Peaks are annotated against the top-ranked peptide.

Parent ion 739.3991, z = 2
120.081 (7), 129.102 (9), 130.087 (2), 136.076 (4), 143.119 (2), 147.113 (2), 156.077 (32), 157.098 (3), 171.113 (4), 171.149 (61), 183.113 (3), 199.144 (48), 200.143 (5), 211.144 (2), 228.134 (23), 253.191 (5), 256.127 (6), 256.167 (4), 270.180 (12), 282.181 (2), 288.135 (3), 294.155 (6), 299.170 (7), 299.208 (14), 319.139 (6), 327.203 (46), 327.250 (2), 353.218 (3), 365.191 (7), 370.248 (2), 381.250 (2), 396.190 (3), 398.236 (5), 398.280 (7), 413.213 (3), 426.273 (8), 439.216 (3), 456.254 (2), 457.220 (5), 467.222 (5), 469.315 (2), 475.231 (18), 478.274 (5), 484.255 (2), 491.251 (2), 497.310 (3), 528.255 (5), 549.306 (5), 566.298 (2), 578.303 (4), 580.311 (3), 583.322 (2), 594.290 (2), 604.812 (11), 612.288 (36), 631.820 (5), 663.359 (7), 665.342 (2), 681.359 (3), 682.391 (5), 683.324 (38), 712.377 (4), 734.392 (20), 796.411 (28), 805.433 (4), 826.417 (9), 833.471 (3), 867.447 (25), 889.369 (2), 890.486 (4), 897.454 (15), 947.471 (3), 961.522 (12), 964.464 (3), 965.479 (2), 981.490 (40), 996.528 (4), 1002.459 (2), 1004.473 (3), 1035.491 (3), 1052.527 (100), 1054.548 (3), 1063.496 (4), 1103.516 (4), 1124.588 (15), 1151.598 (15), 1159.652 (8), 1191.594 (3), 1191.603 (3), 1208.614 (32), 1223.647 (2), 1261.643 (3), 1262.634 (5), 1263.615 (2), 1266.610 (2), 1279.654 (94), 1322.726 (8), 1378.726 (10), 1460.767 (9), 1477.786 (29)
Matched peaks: [(156.077, "y1"), (319.139, "y2"), (475.231, "y3"), (612.288, "y4"), (683.324, "y5"), (796.411, "y6"), (867.447, "y7"), (981.490, "y8"), (491.251, "y8(2+)"), (1052.527, "y9"), (1151.598, "y10"), (1208.614, "y11"), (604.812, "y11(2+)"), (1279.654, "y12"), (1378.726, "y13"), (199.144, "b2"), (270.180, "b3"), (327.203, "b4"), (426.273, "b5"), (497.310, "b6"), (682.391, "b8"), (1159.652, "b12"), (1322.726, "b13"), (457.220, "y3-H2O"), (964.464, "y8-NH3"), (1035.491, "y9-NH3"), (1191.594, "y11-NH3"), (1262.634, "y12-NH3"), (631.820, "y12-NH3(2+)"), (681.359, "y13-NH3(2+)"), (171.149, "a2"), (299.208, "a4"), (469.315, "a6"), (1477.786, "precursor"), (129.102, "GV-CO internal"), (143.119, "VA-CO internal"), (157.098, "GV internal"), (171.113, "VA internal"), (228.134, "VAG internal"), (256.167, "ALA internal"), (294.155, "HK[Formyl] internal"), (299.170, "NAL internal"), (365.191, "AHK[Formyl] internal"), (478.274, "LAHK[Formyl] internal"), (528.255, "AHK[Formyl]Y internal"), (136.076, "Imm-Y")]
Potential peptides:
1. VVAGVANALAHK[Formyl]YH 90%
Precursor mass error: -0.1 ppm
Intensity explained: 78%
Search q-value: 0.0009
Precursor neutral mass: 1476.784 Da
Residues the ladder does not order: none

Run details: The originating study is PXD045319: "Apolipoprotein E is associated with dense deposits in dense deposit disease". The analysed material came from Homo sapiens. The sample: material: laser-microdissected glomeruli (FFPE kidney biopsy). Digestion: trypsin.